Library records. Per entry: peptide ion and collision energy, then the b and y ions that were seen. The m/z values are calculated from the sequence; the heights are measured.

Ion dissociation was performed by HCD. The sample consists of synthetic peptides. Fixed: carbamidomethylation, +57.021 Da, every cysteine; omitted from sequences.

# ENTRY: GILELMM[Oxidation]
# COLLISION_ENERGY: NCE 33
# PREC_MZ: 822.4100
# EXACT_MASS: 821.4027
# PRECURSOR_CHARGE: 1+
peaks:
#1 ion at 166.053, 72.0 = y1
#2 ion at 171.113, 18.0 = b2
#3 ion at 284.197, 49.0 = b3
#4 ion at 297.094, 100.0 = y2
#5 ion at 410.178, 28.0 = y3
#6 ion at 413.239, 80.0 = b4
#7 ion at 526.324, 21.0 = b5
#8 ion at 539.220, 7.0 = y4
#9 ion at 652.304, 7.0 = y5

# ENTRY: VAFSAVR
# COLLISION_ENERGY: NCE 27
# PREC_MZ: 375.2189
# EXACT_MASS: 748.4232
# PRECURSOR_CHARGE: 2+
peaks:
#1 ion at 171.113, 30.0 = b2
#2 ion at 175.119, 8.0 = y1
#3 ion at 274.187, 2.0 = y2
#4 ion at 290.166, 6.0 = y5^2
#5 ion at 345.224, 11.0 = y3
#6 ion at 405.213, 1.0 = b4
#7 ion at 432.257, 38.0 = y4
#8 ion at 579.325, 100.0 = y5
#9 ion at 650.362, 49.0 = y6

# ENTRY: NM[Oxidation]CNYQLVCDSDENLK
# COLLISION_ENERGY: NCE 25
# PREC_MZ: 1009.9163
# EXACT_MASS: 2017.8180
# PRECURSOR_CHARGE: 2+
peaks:
#1 ion at 147.113, 5.0 = y1
#2 ion at 260.197, 4.0 = y2
#3 ion at 262.086, 23.0 = b2
#4 ion at 374.240, 8.0 = y3
#5 ion at 422.116, 9.0 = b3
#6 ion at 503.282, 8.0 = y4
#7 ion at 536.159, 11.0 = b4
#8 ion at 618.309, 6.0 = y5
#9 ion at 699.223, 22.0 = b5
#10 ion at 705.341, 15.0 = y6
#11 ion at 820.368, 17.0 = y7
#12 ion at 827.281, 15.0 = b6
#13 ion at 879.377, 7.0 = y14^2
#14 ion at 940.365, 14.0 = b7
#15 ion at 952.895, 6.0 = y15^2
#16 ion at 980.399, 100.0 = y8
#17 ion at 1039.434, 19.0 = b8
#18 ion at 1079.467, 58.0 = y9
#19 ion at 1192.551, 47.0 = y10
#20 ion at 1199.464, 2.0 = b9
#21 ion at 1314.491, 3.0 = b10
#22 ion at 1320.610, 28.0 = y11
#23 ion at 1483.673, 18.0 = y12
#24 ion at 1597.716, 11.0 = y13
#25 ion at 1757.747, 16.0 = y14

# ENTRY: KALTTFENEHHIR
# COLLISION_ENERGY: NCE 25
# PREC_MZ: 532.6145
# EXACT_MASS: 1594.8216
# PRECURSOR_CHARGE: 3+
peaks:
#1 ion at 175.119, 11.0 = y1
#2 ion at 200.139, 8.0 = b2
#3 ion at 213.135, 2.0 = y3^2
#4 ion at 281.664, 10.0 = y4^2
#5 ion at 288.203, 6.0 = y2
#6 ion at 313.223, 4.0 = b3
#7 ion at 346.185, 1.0 = y5^2
#8 ion at 403.207, 9.0 = y6^2
#9 ion at 414.271, 2.0 = b4
#10 ion at 425.262, 16.0 = y3
#11 ion at 467.728, 2.0 = y7^2
#12 ion at 515.319, 2.0 = b5
#13 ion at 541.262, 7.0 = y8^2
#14 ion at 562.321, 12.0 = y4
#15 ion at 586.291, 7.0 = b10^2
#16 ion at 591.786, 17.0 = y9^2
#17 ion at 642.310, 39.0 = y10^2
#18 ion at 654.820, 5.0 = b11^2
#19 ion at 662.387, 4.0 = b6
#20 ion at 691.363, 4.0 = y5
#21 ion at 698.852, 68.0 = y11^2
#22 ion at 711.362, 5.0 = b12^2
#23 ion at 734.371, 100.0 = y12^2
#24 ion at 791.430, 5.0 = b7
#25 ion at 805.406, 6.0 = y6
#26 ion at 905.473, 3.0 = b8
#27 ion at 934.449, 4.0 = y7
#28 ion at 1034.515, 3.0 = b9
#29 ion at 1081.517, 2.0 = y8
#30 ion at 1182.565, 2.0 = y9

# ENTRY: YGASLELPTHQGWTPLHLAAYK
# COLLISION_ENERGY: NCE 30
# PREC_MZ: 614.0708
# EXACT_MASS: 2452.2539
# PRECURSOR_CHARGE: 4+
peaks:
#1 ion at 147.113, 11.0 = y1
#2 ion at 221.092, 94.0 = b2
#3 ion at 292.129, 21.0 = b3
#4 ion at 310.176, 7.0 = y2
#5 ion at 351.700, 13.0 = y6^2
#6 ion at 379.161, 6.0 = b4
#7 ion at 381.213, 6.0 = y3
#8 ion at 452.250, 15.0 = y4
#9 ion at 456.769, 31.0 = y8^2
#10 ion at 492.245, 2.0 = b5
#11 ion at 507.293, 7.0 = y9^2
#12 ion at 507.937, 5.0 = y13^3
#13 ion at 541.619, 2.0 = y14^3
#14 ion at 565.334, 15.0 = y5
#15 ion at 573.970, 29.0 = y15^3
#16 ion at 611.665, 19.0 = y16^3
#17 ion at 621.288, 2.0 = b6
#18 ion at 628.843, 4.0 = y11^2
#19 ion at 654.679, 7.0 = y17^3
#20 ion at 692.374, 13.0 = y18^3
#21 ion at 692.872, 2.0 = y12^2
#22 ion at 702.393, 21.0 = y6
#23 ion at 715.369, 6.0 = b20^3
#24 ion at 721.385, 11.0 = y19^3
#25 ion at 734.372, 2.0 = b7
#26 ion at 761.402, 18.0 = y13^2
#27 ion at 764.071, 4.0 = y21^3
#28 ion at 771.373, 2.0 = b14^2
#29 ion at 811.926, 7.0 = y14^2
#30 ion at 815.477, 5.0 = y7
#31 ion at 860.452, 100.0 = y15^2
#32 ion at 912.530, 49.0 = y8
#33 ion at 916.994, 33.0 = y16^2
#34 ion at 981.515, 30.0 = y17^2
#35 ion at 1013.578, 12.0 = y9
#36 ion at 1038.057, 8.0 = y18^2
#37 ion at 1081.573, 6.0 = y19^2
#38 ion at 1256.679, 10.0 = y11
#39 ion at 1384.737, 2.0 = y12

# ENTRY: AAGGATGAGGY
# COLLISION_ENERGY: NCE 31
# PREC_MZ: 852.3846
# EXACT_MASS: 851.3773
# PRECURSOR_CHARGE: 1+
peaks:
#1 ion at 143.081, 4.0 = b2
#2 ion at 182.081, 21.0 = y1
#3 ion at 200.103, 8.0 = b3
#4 ion at 239.103, 20.0 = y2
#5 ion at 257.124, 47.0 = b4
#6 ion at 296.124, 40.0 = y3
#7 ion at 328.162, 41.0 = b5
#8 ion at 367.161, 26.0 = y4
#9 ion at 424.183, 39.0 = y5
#10 ion at 429.209, 31.0 = b6
#11 ion at 486.231, 60.0 = b7
#12 ion at 525.230, 100.0 = y6
#13 ion at 557.268, 37.0 = b8
#14 ion at 596.267, 42.0 = y7
#15 ion at 614.289, 12.0 = b9
#16 ion at 653.289, 25.0 = y8
#17 ion at 671.311, 11.0 = b10
#18 ion at 710.310, 14.0 = y9
#19 ion at 781.348, 4.0 = y10

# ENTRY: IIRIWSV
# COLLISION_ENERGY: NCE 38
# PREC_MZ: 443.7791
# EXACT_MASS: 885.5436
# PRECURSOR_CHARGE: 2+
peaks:
#1 ion at 118.086, 62.0 = y1
#2 ion at 205.118, 38.0 = y2
#3 ion at 227.175, 20.0 = b2
#4 ion at 383.277, 100.0 = b3
#5 ion at 496.361, 30.0 = b4
#6 ion at 660.383, 61.0 = y5
#7 ion at 682.440, 23.0 = b5
#8 ion at 769.472, 11.0 = b6
#9 ion at 773.467, 60.0 = y6

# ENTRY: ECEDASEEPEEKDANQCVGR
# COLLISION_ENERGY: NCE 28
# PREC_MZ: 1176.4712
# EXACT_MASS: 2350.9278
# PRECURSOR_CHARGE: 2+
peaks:
#1 ion at 804.378, 50.0 = y7
#2 ion at 909.900, 100.0 = y16^2
#3 ion at 919.405, 25.0 = y8
#4 ion at 950.304, 50.0 = b8
#5 ion at 967.413, 25.0 = y17^2
#6 ion at 1402.638, 100.0 = y12

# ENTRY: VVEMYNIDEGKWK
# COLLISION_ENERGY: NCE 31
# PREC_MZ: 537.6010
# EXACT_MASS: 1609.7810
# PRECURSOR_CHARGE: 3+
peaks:
#1 ion at 147.113, 20.0 = y1
#2 ion at 199.144, 100.0 = b2
#3 ion at 324.179, 1.0 = y5^2
#4 ion at 328.187, 20.0 = b3
#5 ion at 333.192, 43.0 = y2
#6 ion at 381.693, 4.0 = y6^2
#7 ion at 438.235, 6.0 = y7^2
#8 ion at 459.227, 7.0 = b4
#9 ion at 461.287, 6.0 = y3
#10 ion at 495.256, 19.0 = y8^2
#11 ion at 518.309, 31.0 = y4
#12 ion at 576.788, 59.0 = y9^2
#13 ion at 622.291, 4.0 = b5
#14 ion at 642.308, 48.0 = y10^2
#15 ion at 647.351, 40.0 = y5
#16 ion at 706.829, 72.0 = y11^2
#17 ion at 736.333, 4.0 = b6
#18 ion at 756.364, 29.0 = y12^2
#19 ion at 762.378, 91.0 = y6
#20 ion at 875.462, 39.0 = y7
#21 ion at 989.505, 51.0 = y8
#22 ion at 1152.568, 39.0 = y9
#23 ion at 1283.609, 7.0 = y10

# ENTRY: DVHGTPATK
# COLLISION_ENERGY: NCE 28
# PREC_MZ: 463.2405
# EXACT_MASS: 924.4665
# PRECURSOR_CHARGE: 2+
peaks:
#1 ion at 147.113, 35.0 = y1
#2 ion at 248.160, 8.0 = y2
#3 ion at 352.162, 21.0 = b3
#4 ion at 356.193, 100.0 = y7^2
#5 ion at 405.727, 16.0 = y8^2
#6 ion at 416.250, 9.0 = y4
#7 ion at 510.231, 10.0 = b5
#8 ion at 574.320, 36.0 = y6
#9 ion at 678.321, 8.0 = b7
#10 ion at 711.378, 14.0 = y7

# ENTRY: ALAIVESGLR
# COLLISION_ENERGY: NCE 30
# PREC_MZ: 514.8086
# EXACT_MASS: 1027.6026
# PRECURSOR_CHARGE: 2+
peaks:
#1 ion at 175.119, 13.0 = y1
#2 ion at 185.128, 74.0 = b2
#3 ion at 256.166, 68.0 = b3
#4 ion at 288.203, 3.0 = y2
#5 ion at 330.687, 5.0 = y6^2
#6 ion at 345.224, 11.0 = y3
#7 ion at 369.250, 14.0 = b4
#8 ion at 387.229, 2.0 = y7^2
#9 ion at 422.748, 2.0 = y8^2
#10 ion at 432.257, 44.0 = y4
#11 ion at 468.318, 4.0 = b5
#12 ion at 561.299, 97.0 = y5
#13 ion at 660.367, 100.0 = y6
#14 ion at 773.452, 45.0 = y7
#15 ion at 844.489, 79.0 = y8